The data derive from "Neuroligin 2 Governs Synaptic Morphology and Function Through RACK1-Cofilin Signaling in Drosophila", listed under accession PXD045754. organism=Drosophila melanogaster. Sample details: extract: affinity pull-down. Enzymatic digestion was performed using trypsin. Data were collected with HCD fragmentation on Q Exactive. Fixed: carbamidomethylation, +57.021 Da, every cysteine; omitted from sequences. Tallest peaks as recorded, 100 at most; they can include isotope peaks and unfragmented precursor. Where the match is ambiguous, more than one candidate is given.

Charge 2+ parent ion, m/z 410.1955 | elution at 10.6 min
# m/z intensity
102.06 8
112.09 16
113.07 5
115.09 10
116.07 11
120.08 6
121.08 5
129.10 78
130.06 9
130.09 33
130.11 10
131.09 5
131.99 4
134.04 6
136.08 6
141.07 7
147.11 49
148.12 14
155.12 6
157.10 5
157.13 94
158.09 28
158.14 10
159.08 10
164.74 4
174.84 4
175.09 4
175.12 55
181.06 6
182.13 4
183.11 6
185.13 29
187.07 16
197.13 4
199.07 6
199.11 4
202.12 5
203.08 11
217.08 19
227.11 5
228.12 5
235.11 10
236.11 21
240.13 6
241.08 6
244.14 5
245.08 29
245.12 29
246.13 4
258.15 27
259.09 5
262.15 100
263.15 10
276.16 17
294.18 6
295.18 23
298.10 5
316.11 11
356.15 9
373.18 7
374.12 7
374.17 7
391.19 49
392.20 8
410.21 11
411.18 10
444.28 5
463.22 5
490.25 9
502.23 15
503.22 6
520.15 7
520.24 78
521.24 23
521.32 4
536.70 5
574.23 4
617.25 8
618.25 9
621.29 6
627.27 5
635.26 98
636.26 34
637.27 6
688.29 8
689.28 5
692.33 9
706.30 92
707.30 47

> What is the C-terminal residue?
The residue is arginine (R).

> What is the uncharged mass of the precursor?
Computed: 818.376 Da. Method: (m/z − 1.00728) × 2.

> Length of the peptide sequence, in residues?
7 residues long.

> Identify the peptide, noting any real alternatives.
LADEESR [confident]

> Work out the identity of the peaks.
175.12 y1+ +R
262.15 y2+ +S
391.19 y3+ +E
520.24 y4+ +E
635.26 y5+ +D
706.30 y6+ +A
185.13 b2+ +LA
158.09 y1-NH3+
244.14 y2-H2O+
245.12 y2-NH3+
373.18 y3-H2O+
374.17 y3-NH3+
502.23 y4-H2O+
617.25 y5-H2O+
688.29 y6-H2O+
689.28 y6-NH3+
157.13 a2+
159.08 internal AD-CO
187.07 internal AD
199.07 internal ES-H2O
217.08 internal ES
241.08 internal EE-H2O
245.08 internal DE
259.09 internal EE
298.10 internal ADE-H2O
316.11 internal ADE
374.12 internal DEE
102.06 immonium E
112.09 immonium R-NH3
158.14 a2+ isotope
246.13 y2-NH3+ isotope
263.15 y2+ isotope
392.20 y3+ isotope
521.24 y4+ isotope
636.26 y5+ isotope
637.27 y5+ 2nd isotope
707.30 y6+ isotope

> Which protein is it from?
Myosin heavy chain, muscle (Mhc, P05661), residues 1317 to 1323 (not unique: other genes encoding it, 1).

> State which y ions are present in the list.
y1, y2, y3, y4, y5 and y6.